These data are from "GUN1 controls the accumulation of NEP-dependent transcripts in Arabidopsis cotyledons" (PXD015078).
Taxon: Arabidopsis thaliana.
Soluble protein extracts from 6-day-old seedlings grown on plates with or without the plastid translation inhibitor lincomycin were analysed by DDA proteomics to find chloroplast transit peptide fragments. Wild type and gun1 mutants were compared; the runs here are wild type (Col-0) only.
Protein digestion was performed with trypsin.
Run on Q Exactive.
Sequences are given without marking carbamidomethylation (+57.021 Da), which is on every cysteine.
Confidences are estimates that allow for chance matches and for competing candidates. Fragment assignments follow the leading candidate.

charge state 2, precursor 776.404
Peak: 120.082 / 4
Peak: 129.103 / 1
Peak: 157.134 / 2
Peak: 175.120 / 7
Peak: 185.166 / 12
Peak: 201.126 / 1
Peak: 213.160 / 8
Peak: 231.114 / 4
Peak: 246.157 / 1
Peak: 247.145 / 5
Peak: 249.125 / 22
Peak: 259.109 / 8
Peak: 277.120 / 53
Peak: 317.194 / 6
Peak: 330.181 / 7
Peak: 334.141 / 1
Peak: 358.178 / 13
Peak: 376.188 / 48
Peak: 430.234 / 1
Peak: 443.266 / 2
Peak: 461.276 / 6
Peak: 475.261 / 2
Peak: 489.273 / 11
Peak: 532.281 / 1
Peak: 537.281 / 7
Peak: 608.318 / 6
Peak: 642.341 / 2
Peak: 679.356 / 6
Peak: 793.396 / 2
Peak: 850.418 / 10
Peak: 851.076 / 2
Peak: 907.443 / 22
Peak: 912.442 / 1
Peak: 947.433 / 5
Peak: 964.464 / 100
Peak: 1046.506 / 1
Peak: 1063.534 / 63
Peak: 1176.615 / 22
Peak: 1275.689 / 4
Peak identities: 120.08 (immonium F) | 175.12 (y(1)) | 185.17 (int VI-CO) | 213.16 (int VI) | 246.16 (y(2)) | 247.15 (int FV) | 249.13 (a(2)) | 259.11 (b(2)-H2O) | 277.12 (b(2)) | 317.19 (y(3)) | 358.18 (b(3)-H2O) | 376.19 (b(3)) | 461.28 (a(4)) | 489.27 (b(4)) | 537.28 (y(5)) | 608.32 (y(6)) | 679.36 (y(7)) | 793.40 (y(8)) | 850.42 (y(9)) | 907.44 (y(10)) | 947.43 (y(11)-NH3) | 964.46 (y(11)) | 1046.51 (y(12)-NH3) | 1063.53 (y(12)) | 1176.62 (y(13)) | 1275.69 (y(14))
Match: EFVIVGGGNAAGYAAR 0.99
Modifications: none
Chemical formula: C69H106N20O21
Intensity explained: 94%
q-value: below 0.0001
Order not fixed by the main ion series: E1-F2, G12-Y13